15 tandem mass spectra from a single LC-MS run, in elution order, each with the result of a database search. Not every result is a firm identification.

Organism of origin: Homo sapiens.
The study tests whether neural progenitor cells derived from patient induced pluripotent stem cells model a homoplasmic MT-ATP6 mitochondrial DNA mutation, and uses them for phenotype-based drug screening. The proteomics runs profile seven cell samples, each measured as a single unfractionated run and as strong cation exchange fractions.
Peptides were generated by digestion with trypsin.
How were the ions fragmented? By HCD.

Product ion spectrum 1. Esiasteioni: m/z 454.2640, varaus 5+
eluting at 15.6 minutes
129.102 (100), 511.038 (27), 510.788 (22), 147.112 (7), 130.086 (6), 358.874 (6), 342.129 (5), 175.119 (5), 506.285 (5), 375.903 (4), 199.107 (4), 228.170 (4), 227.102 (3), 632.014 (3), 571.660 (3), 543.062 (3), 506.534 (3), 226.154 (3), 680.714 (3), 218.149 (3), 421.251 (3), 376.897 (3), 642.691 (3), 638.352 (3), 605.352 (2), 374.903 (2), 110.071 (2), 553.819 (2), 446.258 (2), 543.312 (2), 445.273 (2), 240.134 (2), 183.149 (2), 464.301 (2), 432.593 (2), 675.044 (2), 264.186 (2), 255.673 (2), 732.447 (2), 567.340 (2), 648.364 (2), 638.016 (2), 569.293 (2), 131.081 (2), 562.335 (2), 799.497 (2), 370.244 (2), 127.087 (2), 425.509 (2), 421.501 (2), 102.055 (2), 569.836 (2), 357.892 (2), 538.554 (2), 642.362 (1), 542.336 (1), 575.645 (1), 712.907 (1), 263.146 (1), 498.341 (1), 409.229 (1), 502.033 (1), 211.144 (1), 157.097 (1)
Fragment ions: y1 +K at 147.112, y2 +A at 218.149, y4 +EV at 446.258, y7 +PKK at 799.497, y8++ +K at 464.301, y15+++ at 605.352, y16+++ +E at 648.364, y17+++ +P at 680.714, b2 +VK at 228.170, b5 +PED at 569.293, y1-H2O at 129.102, y1-NH3 at 130.086, y12-H2O++ at 712.907, b2-NH3 at 211.144, imm(E) at 102.055
Peptide call: VKPEDKKEEKEKPKKEVAK (0.90)

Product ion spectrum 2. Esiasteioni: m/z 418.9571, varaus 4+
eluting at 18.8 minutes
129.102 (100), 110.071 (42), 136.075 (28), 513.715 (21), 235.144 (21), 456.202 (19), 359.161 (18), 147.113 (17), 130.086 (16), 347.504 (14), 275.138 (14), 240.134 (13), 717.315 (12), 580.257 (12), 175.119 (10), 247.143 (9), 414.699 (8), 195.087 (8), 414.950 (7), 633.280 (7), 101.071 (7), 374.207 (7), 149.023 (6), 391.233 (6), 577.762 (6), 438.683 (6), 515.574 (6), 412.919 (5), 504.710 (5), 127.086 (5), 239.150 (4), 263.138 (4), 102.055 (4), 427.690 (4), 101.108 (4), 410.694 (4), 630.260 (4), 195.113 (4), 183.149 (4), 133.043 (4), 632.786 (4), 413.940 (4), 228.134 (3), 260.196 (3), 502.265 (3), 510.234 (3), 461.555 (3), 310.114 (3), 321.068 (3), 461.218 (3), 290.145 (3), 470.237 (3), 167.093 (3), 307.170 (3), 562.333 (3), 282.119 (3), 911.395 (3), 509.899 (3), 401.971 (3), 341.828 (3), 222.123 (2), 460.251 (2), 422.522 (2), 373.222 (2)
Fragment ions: y1 +K at 147.113, y2 +L at 260.196, y4 +C[Carbamidomethyl]C[Carbamidomethyl] at 580.257, y5 +H at 717.315, y5++ at 359.161, y6++ +H at 427.690, y7 +G at 911.395, y7++ at 456.202, y8++ +D at 513.715, y9++ +K at 577.762, y11+++ +VQ at 461.218, y12+++ +Y at 515.574, b3 +KYV at 391.233, y1-H2O at 129.102, y1-NH3 at 130.086, y4-NH3++ at 282.119, y8-H2O++ at 504.710, y10-H2O++ at 632.786, y10-NH3++ at 633.280, b2-NH3 at 275.138, b3-H2O at 373.222, b3-NH3 at 374.207, b4-NH3 at 502.265, b8-NH3++ at 470.237, a1 at 101.108, precursor-NH3++++ at 414.699, GH-CO internal at 167.093, GH internal at 195.087, VQ internal at 228.134, YV-CO internal at 235.144, YV internal at 263.138, DGH internal at 310.114, C[Carbamidomethyl]C[Carbamidomethyl] internal at 321.068, imm(Q) at 101.071, imm(H) at 110.071, imm(C(cam)) at 133.043, imm(Y) at 136.075, precursor-NH3++++ isotope at 414.950, y11+++ isotope at 461.555
Peptide call: KYVQKDGHHC[Carbamidomethyl]C[Carbamidomethyl]LK (0.99)

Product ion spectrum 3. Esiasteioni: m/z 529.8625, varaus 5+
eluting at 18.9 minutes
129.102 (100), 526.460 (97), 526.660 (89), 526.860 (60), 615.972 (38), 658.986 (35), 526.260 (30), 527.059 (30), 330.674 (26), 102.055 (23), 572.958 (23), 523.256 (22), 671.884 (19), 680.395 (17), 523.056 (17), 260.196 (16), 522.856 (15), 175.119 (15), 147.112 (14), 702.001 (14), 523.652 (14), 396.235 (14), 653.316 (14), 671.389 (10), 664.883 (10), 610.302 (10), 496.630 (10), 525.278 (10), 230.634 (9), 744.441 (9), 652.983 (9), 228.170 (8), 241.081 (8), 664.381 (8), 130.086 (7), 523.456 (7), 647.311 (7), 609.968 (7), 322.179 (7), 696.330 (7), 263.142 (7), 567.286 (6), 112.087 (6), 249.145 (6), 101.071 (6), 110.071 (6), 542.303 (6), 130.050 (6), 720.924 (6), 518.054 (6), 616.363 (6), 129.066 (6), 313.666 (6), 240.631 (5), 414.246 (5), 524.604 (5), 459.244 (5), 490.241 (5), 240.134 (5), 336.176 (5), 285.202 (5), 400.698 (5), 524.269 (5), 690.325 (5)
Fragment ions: y1 +R at 175.119, y3++ +RE at 230.634, y5++ +AE at 330.674, y7++ +KE at 459.244, y13+++ at 572.958, y14+++ +E at 615.972, y15+++ +E at 658.986, y16+++ +E at 702.001, b2 +RK at 285.202, b3 +E at 414.246, b4 +Q at 542.303, b5++ +E at 336.176, b6++ +E at 400.698, b3-H2O at 396.235, b4-NH3 at 525.278, b4-NH3++ at 263.142, precursor-H2O^5 at 526.260, precursor-NH3^5 at 526.460, imm(Q) at 101.071, imm(E) at 102.055, imm(R-NH3) at 112.087, precursor-NH3^5 isotope at 526.660, precursor-NH3^5 2nd isotope at 526.860, precursor-NH3^5 3rd isotope at 527.059
Peptide call: RKEQEEEEQKEREKEAERER (0.99)

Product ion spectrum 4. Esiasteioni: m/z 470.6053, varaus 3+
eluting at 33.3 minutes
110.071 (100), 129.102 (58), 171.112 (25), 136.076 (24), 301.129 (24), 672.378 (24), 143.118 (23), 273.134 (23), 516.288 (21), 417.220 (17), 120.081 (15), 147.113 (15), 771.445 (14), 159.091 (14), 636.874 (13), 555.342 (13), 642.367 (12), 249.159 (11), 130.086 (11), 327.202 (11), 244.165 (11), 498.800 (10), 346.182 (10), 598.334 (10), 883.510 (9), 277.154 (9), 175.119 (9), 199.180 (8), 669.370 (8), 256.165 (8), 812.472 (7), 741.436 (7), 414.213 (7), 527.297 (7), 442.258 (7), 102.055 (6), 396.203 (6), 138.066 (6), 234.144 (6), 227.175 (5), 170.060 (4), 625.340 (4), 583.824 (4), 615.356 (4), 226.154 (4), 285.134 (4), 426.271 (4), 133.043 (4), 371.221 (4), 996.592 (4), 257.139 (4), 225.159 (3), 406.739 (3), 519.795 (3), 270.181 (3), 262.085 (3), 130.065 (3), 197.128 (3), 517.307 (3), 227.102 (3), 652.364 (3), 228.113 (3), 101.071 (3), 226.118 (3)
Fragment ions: y1 +K at 147.113, y2 +P at 244.165, y5 +NRQ at 642.367, y6 +V at 741.436, y6++ at 371.221, y7 +A at 812.472, y7++ at 406.739, y8 +A at 883.510, y8++ at 442.258, y9 +L at 996.592, y9++ at 498.800, y10++ +L at 555.342, y11++ +Y at 636.874, b2 +HY at 301.129, b3 +L at 414.213, b4 +L at 527.297, b5 +A at 598.334, b6 +A at 669.370, b9++ +VNR at 519.795, b10++ +Q at 583.824, y1-H2O at 129.102, y1-NH3 at 130.086, y2-H2O at 226.154, y5-NH3 at 625.340, b3-H2O at 396.203, a2 at 273.134, AV-CO internal at 143.118, AV internal at 171.112, LL-CO internal at 199.180, QP internal at 226.118, LL internal at 227.175, YL-CO internal at 249.159, LAA internal at 256.165, YL internal at 277.154, imm(Q) at 101.071, imm(H) at 110.071, imm(Y) at 136.076
Peptide call: HYLLAAVNRQPK (0.99)

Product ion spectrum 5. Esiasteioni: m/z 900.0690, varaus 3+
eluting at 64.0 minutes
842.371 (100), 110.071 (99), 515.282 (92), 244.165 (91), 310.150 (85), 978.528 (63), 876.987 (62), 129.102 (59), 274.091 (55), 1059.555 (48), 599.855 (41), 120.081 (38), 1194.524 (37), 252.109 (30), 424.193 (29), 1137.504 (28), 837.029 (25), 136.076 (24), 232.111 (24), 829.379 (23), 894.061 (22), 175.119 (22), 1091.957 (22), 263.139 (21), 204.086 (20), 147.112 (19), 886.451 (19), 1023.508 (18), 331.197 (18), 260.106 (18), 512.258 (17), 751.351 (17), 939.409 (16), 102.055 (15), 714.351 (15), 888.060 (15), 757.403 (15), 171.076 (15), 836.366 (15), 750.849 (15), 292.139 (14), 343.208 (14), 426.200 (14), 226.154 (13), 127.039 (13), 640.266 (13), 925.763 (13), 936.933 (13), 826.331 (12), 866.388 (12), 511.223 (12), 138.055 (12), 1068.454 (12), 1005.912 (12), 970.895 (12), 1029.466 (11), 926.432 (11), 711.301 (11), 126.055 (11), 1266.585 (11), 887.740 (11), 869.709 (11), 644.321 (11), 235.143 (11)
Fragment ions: y1 +K at 147.112, y2 +P at 244.165, y3 +S at 331.197, y5 +PS at 515.282, y6 +E at 644.321, y7 +L at 757.403, y8 +E at 886.451, y9 +H at 1023.508, y9++ at 512.258, y11 +NE at 1266.585, y13++ +SF at 750.849, y18++ at 1029.466, y20++ +SE at 1137.504, y21++ +N at 1194.524, y22+++ +H at 842.371, b3 +TAH at 310.150, b4 +N at 424.193, b5 +S at 511.223, b6 +E at 640.266, b7 +A at 711.301, b8 +D at 826.331, b9 +L at 939.409, b10 +E at 1068.454, b17++ at 970.895, b19++ +LE at 1091.957, y1-H2O at 129.102, y2-H2O at 226.154, b3-H2O at 292.139, b4-NH3++ at 204.086, precursor-NH3+++ at 894.061, HN internal at 252.109, imm(E) at 102.055, imm(H) at 110.071, imm(F) at 120.081, y13++ isotope at 751.351
Peptide call: TAHNSEADLEESFNEHELEPSSPK at M+1 (0.90)

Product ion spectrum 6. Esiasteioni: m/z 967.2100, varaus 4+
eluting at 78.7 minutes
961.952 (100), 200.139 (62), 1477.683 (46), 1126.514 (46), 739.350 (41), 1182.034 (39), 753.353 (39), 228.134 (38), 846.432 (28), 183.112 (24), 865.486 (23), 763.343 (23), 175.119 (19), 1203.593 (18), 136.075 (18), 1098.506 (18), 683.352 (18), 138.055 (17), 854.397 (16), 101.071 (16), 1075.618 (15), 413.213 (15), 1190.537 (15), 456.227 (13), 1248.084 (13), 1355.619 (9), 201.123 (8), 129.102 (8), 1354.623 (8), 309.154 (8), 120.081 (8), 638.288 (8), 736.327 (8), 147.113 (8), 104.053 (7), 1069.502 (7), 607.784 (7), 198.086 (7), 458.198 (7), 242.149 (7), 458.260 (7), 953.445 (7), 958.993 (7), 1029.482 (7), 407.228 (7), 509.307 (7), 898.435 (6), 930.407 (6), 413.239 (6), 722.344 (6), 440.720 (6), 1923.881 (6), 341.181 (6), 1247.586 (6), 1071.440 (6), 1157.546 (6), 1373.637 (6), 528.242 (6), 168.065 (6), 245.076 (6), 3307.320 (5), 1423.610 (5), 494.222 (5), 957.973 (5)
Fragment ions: y1 +K at 147.113, y3 +HE at 413.213, y4 +D at 528.242, y6 +PQ at 753.353, y7 +T at 854.397, y13 at 1477.683, y13++ at 739.350, y18++ at 961.952, y20++ +SQ at 1069.502, y22++ +GG at 1126.514, y23++ +Q at 1190.537, y27++ at 1354.623, b2 +QV at 228.134, b6 at 683.352, b9 +GTG at 898.435, b10 +M at 1029.482, b11 +Q at 1157.546, y1-H2O at 129.102, y5-H2O at 638.288, y6-NH3 at 736.327, y18-NH3++ at 953.445, y23-NH3++ at 1182.034, b4-NH3 at 407.228, b14-NH3 at 1355.619, a1 at 101.071, a2 at 200.139, SI-H2O internal at 183.112, SI internal at 201.123, IQ internal at 242.149, PVMQ internal at 456.227, imm(M) at 104.053, imm(F) at 120.081
Peptide call: QVPVMQGTGMQGASIQGGSQPGGFSPGQNQVTPQDHEK at M+1 (0.90)

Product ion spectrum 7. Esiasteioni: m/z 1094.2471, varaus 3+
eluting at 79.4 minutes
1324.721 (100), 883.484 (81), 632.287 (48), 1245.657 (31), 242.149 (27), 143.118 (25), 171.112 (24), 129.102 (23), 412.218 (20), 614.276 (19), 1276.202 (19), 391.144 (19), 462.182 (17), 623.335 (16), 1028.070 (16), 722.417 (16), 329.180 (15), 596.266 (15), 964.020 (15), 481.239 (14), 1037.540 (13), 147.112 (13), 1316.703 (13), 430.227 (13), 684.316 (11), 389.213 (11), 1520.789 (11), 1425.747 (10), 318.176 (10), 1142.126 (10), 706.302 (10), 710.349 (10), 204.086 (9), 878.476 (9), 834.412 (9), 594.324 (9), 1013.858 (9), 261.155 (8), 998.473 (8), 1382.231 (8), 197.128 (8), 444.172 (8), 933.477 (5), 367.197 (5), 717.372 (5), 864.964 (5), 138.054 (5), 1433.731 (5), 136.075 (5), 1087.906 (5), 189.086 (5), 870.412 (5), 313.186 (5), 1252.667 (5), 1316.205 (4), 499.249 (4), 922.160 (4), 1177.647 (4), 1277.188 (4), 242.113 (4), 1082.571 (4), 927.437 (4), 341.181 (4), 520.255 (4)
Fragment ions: y1 +K at 147.112, y2 +N at 261.155, y3 +G at 318.176, y4 +A at 389.213, y5 +M at 520.255, y9 at 834.412, y10 +V at 933.477, y13 +PSK at 1245.657, y13++ at 623.335, y15 +ST at 1433.731, y15++ at 717.372, y18++ +PVV at 864.964, y20++ +PT at 964.020, y21++ +K at 1028.070, y26++ at 1276.202, y27++ +P at 1324.721, y28++ +D at 1382.231, y29++ +S at 1425.747, b2 +GI at 171.112, b3 +A at 242.149, b4 +S at 329.180, b5 +T at 430.227, b7 +SD at 632.287, b10 +PPT at 927.437, b11 +A at 998.473, y1-H2O at 129.102, y27-NH3++ at 1316.205, b5-H2O at 412.218, b6-H2O at 499.249, b7-H2O at 614.276, a2 at 143.118, precursor-H2O+++ at 1087.906, ST internal at 189.086, PV internal at 197.128, PSK internal at 313.186, PPTA internal at 367.197, STSD internal at 391.144, PPTAN internal at 481.239, PPTANI internal at 594.324, y27-NH3++ isotope at 1316.703
Peptide call: GIASTSDPPTANIKPTPVVSTPSKVTAAAMAGNK at M+1 (0.90)

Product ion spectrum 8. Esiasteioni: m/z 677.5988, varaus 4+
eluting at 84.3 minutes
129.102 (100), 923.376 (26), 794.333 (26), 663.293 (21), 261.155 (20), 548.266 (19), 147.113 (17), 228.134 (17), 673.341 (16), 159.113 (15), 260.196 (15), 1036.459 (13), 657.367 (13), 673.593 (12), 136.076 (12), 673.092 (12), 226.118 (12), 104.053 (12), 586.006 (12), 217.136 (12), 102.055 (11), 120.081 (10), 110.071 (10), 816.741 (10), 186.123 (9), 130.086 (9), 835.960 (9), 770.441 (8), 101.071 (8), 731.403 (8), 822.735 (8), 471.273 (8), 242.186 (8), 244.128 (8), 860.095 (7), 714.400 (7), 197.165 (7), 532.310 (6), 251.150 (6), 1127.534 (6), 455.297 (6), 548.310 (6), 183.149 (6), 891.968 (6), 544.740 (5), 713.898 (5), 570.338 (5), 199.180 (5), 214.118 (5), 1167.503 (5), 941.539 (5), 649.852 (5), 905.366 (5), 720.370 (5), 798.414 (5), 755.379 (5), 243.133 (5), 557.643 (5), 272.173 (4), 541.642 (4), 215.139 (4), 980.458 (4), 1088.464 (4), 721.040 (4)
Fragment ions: y1 +K at 147.113, y2 +N at 261.155, y5 +GTE at 548.266, y6 +D at 663.293, y7 +M at 794.333, y8 +E at 923.376, y9 +I at 1036.459, y10 +M at 1167.503, y22+++ at 860.095, b2 +KL at 242.186, b4 +NV at 455.297, b11++ at 649.852, b12++ +K at 713.898, b13++ +L at 770.441, b14++ +M at 835.960, b14+++ at 557.643, b18+++ at 720.370, y1-H2O at 129.102, y1-NH3 at 130.086, y2-NH3 at 244.128, y8-H2O at 905.366, precursor-NH3++++ at 673.092, imm(Q) at 101.071, imm(E) at 102.055, imm(M) at 104.053, precursor-NH3++++ isotope at 673.341, precursor-NH3++++ 2nd isotope at 673.593, b12++ isotope at 714.400
Peptide call: KLNVTEQEKIDKLMIEMDGTENK at M+1 (0.90)

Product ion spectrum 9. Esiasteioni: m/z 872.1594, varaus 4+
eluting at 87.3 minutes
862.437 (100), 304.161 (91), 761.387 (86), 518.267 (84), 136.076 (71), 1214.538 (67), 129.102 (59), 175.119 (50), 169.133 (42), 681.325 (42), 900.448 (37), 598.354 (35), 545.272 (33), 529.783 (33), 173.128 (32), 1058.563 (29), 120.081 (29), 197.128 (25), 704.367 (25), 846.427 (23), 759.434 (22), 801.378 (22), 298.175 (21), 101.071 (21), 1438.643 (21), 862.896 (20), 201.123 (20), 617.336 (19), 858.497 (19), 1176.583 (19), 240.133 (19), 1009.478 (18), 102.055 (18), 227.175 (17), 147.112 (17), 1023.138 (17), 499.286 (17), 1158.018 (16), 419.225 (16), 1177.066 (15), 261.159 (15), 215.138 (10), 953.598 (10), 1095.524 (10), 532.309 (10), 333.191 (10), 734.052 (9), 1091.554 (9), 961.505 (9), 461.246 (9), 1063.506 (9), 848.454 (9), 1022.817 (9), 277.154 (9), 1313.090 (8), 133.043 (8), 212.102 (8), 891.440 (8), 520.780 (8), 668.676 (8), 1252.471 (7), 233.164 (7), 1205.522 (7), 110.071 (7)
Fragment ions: y1 +R at 175.119, y4 +TQG at 461.246, y5 +G at 518.267, y6 +V at 617.336, y7 +S at 704.367, y8 +G at 761.387, y9 +T at 862.437, y10 +V at 961.505, y11 +P at 1058.563, y11++ at 529.783, b7 at 801.378, b8 +V at 900.448, b9 +Y at 1063.506, b20++ at 1214.538, y11-H2O++ at 520.780, b20-H2O++ at 1205.522, PV-CO internal at 169.133, VT-CO internal at 173.128, PV internal at 197.128, VT internal at 201.123, PN internal at 212.102, YI internal at 277.154, PVT internal at 298.175, imm(Q) at 101.071, imm(E) at 102.055, imm(C(cam)) at 133.043, imm(Y) at 136.076
Peptide call: KPMDTDLVYIEKSPNYC[Carbamidomethyl]EEDPVTGSVGTQGR (0.90)

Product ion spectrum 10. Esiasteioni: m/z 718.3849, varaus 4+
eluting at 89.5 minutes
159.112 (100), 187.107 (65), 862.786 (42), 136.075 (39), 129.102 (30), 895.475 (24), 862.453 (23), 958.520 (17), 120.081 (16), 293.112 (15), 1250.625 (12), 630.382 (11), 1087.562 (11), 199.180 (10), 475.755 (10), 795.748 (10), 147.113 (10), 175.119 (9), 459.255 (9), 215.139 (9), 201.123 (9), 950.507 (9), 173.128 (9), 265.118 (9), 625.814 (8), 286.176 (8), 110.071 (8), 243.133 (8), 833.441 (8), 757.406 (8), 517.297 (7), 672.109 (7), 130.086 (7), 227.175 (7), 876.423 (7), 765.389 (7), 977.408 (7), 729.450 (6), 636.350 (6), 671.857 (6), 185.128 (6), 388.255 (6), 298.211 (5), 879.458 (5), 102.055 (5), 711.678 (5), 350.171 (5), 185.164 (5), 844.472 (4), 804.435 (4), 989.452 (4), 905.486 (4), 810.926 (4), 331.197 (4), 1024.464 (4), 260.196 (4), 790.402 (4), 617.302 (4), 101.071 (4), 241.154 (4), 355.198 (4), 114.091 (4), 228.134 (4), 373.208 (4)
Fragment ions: y1 +R at 175.119, y5 at 636.350, y6 +E at 765.389, y8 +GK at 950.507, y8++ at 475.755, y13++ at 810.926, y14++ +H at 879.458, y19+++ at 757.406, y20+++ +D at 795.748, y21+++ +L at 833.441, y22+++ +S at 862.453, y23+++ +V at 895.475, y23++++ at 671.857, b2 +SV at 187.107, b3 +V at 286.176, b4 +S at 373.208, y10-H2O++ at 617.302, b4-H2O at 355.198, a2 at 159.112, SL-CO internal at 173.128, SL internal at 201.123, imm(Q) at 101.071, imm(E) at 102.055, imm(H) at 110.071, imm(F) at 120.081, y23++++ isotope at 672.109, y22+++ isotope at 862.786
Peptide call: SVVSLDGDKLVHIQKWDGKETNFVR (0.90)

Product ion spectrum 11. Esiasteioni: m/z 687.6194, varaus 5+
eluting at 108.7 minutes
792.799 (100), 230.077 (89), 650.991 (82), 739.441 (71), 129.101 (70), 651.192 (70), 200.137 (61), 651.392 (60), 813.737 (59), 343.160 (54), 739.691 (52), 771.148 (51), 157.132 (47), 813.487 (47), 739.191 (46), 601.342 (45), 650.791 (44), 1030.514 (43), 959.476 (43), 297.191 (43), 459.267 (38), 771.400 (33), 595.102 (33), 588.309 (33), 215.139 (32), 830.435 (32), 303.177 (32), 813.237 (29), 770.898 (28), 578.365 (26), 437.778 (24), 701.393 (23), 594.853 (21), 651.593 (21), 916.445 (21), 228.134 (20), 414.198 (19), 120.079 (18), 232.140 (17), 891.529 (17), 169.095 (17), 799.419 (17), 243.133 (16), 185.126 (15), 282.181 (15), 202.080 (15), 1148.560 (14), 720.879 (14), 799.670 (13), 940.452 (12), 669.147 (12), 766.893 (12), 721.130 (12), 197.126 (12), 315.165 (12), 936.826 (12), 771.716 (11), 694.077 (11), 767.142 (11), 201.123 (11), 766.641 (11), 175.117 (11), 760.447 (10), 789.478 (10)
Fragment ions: y1 +R at 175.117, y22+++ at 760.447, y23+++ +P at 792.799, y26+++ +PAK at 891.529, y32^5 at 650.791, b2 +AL at 185.126, b3 +P at 282.181, b6 +AKP at 578.365, a2 at 157.132, y32^5 isotope at 650.991, y32^5 2nd isotope at 651.192, y32^5 3rd isotope at 651.392
Peptide call: ALPAKPALPAKPSLLVPVGPRPPRGPLAELPSAR (0.60)

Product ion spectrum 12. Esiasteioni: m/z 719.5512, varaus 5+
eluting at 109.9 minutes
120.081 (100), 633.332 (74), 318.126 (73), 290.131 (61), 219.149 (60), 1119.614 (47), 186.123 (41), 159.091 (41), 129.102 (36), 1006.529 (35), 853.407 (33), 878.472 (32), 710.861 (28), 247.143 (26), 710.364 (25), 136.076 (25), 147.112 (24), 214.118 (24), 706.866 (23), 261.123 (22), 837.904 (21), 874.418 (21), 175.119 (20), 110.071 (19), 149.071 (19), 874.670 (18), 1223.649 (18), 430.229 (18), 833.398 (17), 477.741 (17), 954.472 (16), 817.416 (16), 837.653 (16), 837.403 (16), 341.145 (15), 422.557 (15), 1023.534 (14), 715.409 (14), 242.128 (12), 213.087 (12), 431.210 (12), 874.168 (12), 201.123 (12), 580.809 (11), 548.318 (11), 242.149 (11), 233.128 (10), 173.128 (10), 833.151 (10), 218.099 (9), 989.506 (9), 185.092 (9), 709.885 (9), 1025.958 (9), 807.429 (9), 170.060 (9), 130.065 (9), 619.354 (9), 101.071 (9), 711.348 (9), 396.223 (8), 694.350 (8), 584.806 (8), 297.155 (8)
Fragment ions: y1 +R at 175.119, y7 at 817.416, y8 +H at 954.472, y8++ at 477.741, y10++ +TI at 584.806, y11++ +P at 633.332, y11+++ at 422.557, y12++ +F at 706.866, b2 +VF at 247.143, b17-NH3++ at 1025.958, a2 at 219.149, imm(Q) at 101.071, imm(H) at 110.071, imm(F) at 120.081, imm(Y) at 136.076
Peptide call: VFEMSQDKNLYHNLC[Carbamidomethyl]TSLFPTIHGNDEVKR at M+1 (0.25) or VFEMSQDKNLYHN[Deamidated]LC[Carbamidomethyl]TSLFPTIHGNDEVKR (0.15) or VFEMSQDKN[Deamidated]LYHNLC[Carbamidomethyl]TSLFPTIHGNDEVKR (0.10) or VFEMSQ[Deamidated]DKNLYHNLC[Carbamidomethyl]TSLFPTIHGNDEVKR (0.05)

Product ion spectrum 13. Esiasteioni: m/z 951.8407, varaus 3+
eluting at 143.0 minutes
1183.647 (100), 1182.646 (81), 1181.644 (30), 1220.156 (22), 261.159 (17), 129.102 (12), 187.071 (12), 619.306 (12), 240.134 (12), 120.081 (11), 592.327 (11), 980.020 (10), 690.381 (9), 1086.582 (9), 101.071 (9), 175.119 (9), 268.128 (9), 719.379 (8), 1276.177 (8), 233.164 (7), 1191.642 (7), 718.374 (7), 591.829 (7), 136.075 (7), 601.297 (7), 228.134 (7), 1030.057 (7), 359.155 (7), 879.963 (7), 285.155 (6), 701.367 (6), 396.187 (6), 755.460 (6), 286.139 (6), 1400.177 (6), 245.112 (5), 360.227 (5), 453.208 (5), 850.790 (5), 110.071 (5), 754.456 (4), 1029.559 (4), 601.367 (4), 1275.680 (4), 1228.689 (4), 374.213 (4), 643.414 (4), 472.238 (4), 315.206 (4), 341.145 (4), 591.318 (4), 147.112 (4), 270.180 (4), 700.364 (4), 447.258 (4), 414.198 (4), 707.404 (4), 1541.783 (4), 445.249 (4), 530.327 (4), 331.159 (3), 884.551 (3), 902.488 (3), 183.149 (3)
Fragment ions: y1 +R at 175.119, y4 +EIL at 530.327, y5 +L at 643.414, y7 +QI at 884.551, y10 +SQE at 1228.689, y12++ +GK at 707.404, y15++ +SEE at 879.963, y17++ +SL at 980.020, y18++ +V at 1029.559, y19++ +N at 1086.582, y21++ +PL at 1191.642, y22++ +G at 1220.156, b2 +EG at 187.071, b3 +V at 286.139, b4 +Q at 414.198, y21-H2O++ at 1182.646, y23-NH3++ at 1275.680, b3-H2O at 268.128, b4-H2O at 396.187, b5-H2O at 453.208, GVQ internal at 285.155, imm(Q) at 101.071, y18++ isotope at 1030.057, y23-NH3++ isotope at 1276.177
Peptide call: EGVQGPLNVSLSEEGKSQEQILEILR at M+1 (0.90)

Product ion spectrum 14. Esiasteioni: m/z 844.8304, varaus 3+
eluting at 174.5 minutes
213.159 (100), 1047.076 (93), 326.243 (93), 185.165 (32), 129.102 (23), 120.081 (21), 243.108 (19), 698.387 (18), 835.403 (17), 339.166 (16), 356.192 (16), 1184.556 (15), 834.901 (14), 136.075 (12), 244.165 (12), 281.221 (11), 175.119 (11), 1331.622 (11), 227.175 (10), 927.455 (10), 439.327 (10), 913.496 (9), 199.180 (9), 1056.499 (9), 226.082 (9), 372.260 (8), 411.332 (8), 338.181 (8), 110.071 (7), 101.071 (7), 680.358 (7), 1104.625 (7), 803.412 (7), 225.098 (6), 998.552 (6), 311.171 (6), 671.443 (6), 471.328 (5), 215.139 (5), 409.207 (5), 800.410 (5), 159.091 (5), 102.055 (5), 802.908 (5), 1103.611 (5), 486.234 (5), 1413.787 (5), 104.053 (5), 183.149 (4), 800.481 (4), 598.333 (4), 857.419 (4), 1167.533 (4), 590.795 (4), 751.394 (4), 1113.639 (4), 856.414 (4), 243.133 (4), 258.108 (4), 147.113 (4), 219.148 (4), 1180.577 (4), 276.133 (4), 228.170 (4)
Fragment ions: y1 +K at 147.113, y2 +P at 244.165, y3 +K at 372.260, y4 +V at 471.328, y6 +SI at 671.443, y7 +E at 800.481, y10 +AEI at 1113.639, y13 +ATQ at 1413.787, y19++ at 998.552, y20++ +P at 1047.076, y21++ +L at 1103.611, b2 +VL at 213.159, b3 +L at 326.243, b4 +L at 439.327, y1-H2O at 129.102, a2 at 185.165, a4 at 411.332, LL-CO internal at 199.180, EI-CO internal at 215.139, LL internal at 227.175, VK internal at 228.170, EI internal at 243.133, PPDV internal at 409.207, imm(Q) at 101.071, imm(E) at 102.055
Peptide call: VLLLPPDVSALATQAEIESIVKPK at M+1 (0.90)

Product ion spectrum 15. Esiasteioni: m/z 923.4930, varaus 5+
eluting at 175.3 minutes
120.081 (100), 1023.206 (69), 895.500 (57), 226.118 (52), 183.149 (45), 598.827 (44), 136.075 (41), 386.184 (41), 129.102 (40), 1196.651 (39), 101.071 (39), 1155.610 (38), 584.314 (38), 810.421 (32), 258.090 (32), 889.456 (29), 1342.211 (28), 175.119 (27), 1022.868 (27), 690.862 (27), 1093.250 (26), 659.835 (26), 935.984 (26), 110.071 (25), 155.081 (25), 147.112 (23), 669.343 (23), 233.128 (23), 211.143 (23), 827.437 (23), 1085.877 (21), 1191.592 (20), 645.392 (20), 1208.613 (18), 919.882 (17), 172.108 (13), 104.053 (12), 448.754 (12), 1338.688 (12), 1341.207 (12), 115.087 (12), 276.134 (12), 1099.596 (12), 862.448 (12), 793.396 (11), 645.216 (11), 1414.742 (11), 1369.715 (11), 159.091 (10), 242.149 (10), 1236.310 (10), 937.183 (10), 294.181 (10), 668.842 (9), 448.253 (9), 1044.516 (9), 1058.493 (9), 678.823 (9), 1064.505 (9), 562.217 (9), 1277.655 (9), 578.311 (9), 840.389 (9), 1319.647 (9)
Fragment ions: y1 +K at 147.112, y5 at 645.392, y7 +ED at 889.456, y9 +PL at 1099.596, y10 +P at 1196.651, y10++ at 598.827, y12 +AF at 1414.742, y23++ at 1341.207, y24+++ +K at 937.183, y26+++ +PC[Carbamidomethyl] at 1022.868, b7 at 810.421, b11 at 1208.613, b12++ +Q at 668.842, y1-H2O at 129.102, b7-NH3 at 793.396, b10-NH3 at 1044.516, b11-NH3 at 1191.592, b12-NH3 at 1319.647, b12-H2O++ at 659.835, a1 at 101.071, a2 at 172.108, precursor-NH3^5 at 919.882, PC[Carbamidomethyl]K internal at 386.184, imm(H) at 110.071, imm(F) at 120.081, b12++ isotope at 669.343, y26+++ isotope at 1023.206
Peptide call: QANLVHFPPGFQPIPC[Carbamidomethyl]KPLFFDLALNHVAFPPLEDKLEQK at M+1 (0.90)